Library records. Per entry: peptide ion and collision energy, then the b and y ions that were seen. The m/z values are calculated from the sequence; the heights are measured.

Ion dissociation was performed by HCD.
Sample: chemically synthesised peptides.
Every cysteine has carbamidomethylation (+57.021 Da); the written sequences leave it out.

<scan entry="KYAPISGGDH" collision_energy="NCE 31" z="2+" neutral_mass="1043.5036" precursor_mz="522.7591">
<moz>156.077 271.104 292.166 341.661 363.203 385.147 472.179 585.263 682.315 753.353 889.441 916.416</moz>
<RelativeIntensity>79 8 18 6 36 14 32 13 100 79 21 48</RelativeIntensity>
<assignment>"y1" "y2" "b2" "y7++" "b3" "y4" "y5" "y6" "y7" "y8" "b9" "y9"</assignment>
</scan>

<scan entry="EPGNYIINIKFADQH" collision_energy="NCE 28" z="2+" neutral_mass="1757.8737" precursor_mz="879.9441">
<moz>156.077 227.103 284.135 398.167 399.162 470.199 561.230 599.833 617.268 674.314 681.364 738.380 745.363 766.896 787.398 815.423 858.447 901.441 972.490 1014.525 1085.574 1142.620 1198.658 1289.689 1360.726 1361.721 1475.753 1532.786 1603.812</moz>
<RelativeIntensity>88 4 31 8 25 27 20 4 49 18 10 10 69 20 12 37 24 4 76 10 100 2 51 4 4 18 12 6 6</RelativeIntensity>
<assignment>"y1" "b2" "y2" "b4" "y3" "y4" "b5" "y10++" "y5" "b6" "y11++" "b13++" "y6" "y13++" "b7" "y14++" "y7" "b8" "y8" "b9" "y9" "b10" "y10" "b11" "b12" "y11" "b13" "y13" "b14"</assignment>
</scan>

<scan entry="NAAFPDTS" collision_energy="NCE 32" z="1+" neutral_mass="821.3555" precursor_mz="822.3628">
<moz>186.087 207.098 257.124 322.124 419.177 566.246</moz>
<RelativeIntensity>84 17 97 6 100 26</RelativeIntensity>
<assignment>"b2" "y2" "b3" "y3" "y4" "y5"</assignment>
</scan>

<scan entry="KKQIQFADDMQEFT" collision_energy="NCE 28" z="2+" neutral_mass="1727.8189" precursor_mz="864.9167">
<moz>120.066 257.197 267.134 385.256 498.340 537.783 603.303 626.398 667.332 731.853 773.467 805.388 844.504 959.531 1074.558 1205.598 1333.657 1462.699</moz>
<RelativeIntensity>13 9 36 7 14 16 13 23 34 100 14 55 13 15 23 24 14 8</RelativeIntensity>
<assignment>"y1" "b2" "y2" "b3" "b4" "b9++" "b10++" "b5" "b11++" "b12++" "b6" "b13++" "b7" "b8" "b9" "b10" "b11" "b12"</assignment>
</scan>